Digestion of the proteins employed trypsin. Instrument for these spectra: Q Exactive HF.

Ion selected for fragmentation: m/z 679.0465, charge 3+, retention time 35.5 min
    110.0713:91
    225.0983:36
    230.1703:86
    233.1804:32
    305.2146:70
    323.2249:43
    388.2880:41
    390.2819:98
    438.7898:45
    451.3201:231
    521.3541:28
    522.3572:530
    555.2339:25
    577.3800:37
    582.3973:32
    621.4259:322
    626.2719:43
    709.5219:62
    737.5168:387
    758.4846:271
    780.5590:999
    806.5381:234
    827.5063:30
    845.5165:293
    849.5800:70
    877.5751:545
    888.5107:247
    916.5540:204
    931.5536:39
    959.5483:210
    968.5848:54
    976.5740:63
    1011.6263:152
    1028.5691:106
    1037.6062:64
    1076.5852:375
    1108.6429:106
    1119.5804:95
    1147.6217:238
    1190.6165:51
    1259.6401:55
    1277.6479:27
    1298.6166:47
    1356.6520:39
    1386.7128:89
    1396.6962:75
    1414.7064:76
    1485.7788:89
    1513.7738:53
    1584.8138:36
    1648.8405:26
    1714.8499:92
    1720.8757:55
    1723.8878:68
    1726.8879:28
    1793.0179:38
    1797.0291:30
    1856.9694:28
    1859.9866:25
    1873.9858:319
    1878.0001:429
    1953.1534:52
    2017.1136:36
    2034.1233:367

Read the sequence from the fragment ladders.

Precursor m/z 679.0465 at 3+ works out to 2034.118 Da neutral mass.

y-ion series, C-terminus onward, starting at 19.018 (water plus a proton):
y1 451.3201: +432.3023 = K(+304.21)
y2 522.3572: +71.0371 = A
y3 621.4259: +99.0687 = V
y4 758.4846: +137.0587 = H
y5 845.5165: +87.0319 = S
y6 916.5540: +71.0375 = A
y7 1076.5852: +160.0312 = C(+57.02)
y8 1147.6217: +71.0365 = A
y9 1298.6166: +150.9949 = C(+47.98)
The gap from the last y ion to the whole peptide (MH+) is 736.51, which corresponds to K(+304.21) with the terminal +304.21

b series | from N-terminus | start H+ (1.007):
b1 737.5168: +736.5095 = K(+304.21) with the terminal +304.21
b2 888.5107: +150.9939 = C(+47.98)
b3 959.5483: +71.0376 = A
b4 1119.5804: +160.0321 = C(+57.02)
b5 1190.6165: +71.0361 = A
b6 1277.6479: +87.0314 = S
b7 1414.7064: +137.0585 = H
b8 1513.7738: +99.0674 = V
b9 1584.8138: +71.0400 = A
MH+ less water exceeds the last b ion by 432.30, corresponding to K(+304.21)

The peptide in the match is (+304.21)-K(+304.21)C(+47.98)AC(+57.02)ASHVAK(+304.21), at 2034.117 Da by calculation.

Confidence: strong, 90%
Fragment ions:
  110.0713 Imm-H
  225.0983 int SH
  305.2146 whole tag
  451.3201 y1
  522.3572 y2
  621.4259 y3
  709.5219 a1
  737.5168 b1
  758.4846 y4
  827.5063 y5-H2O
  845.5165 y5
  888.5107 b2
  916.5540 y6
  931.5536 a3
  959.5483 b3
  1076.5852 y7
  1119.5804 b4
  1147.6217 y8
  1190.6165 b5
  1259.6401 b6-H2O
  1277.6479 b6
  1298.6166 y9
  1386.7128 a7
  1396.6962 b7-H2O
  1414.7064 b7
  1485.7788 a8
  1513.7738 b8
  1584.8138 b9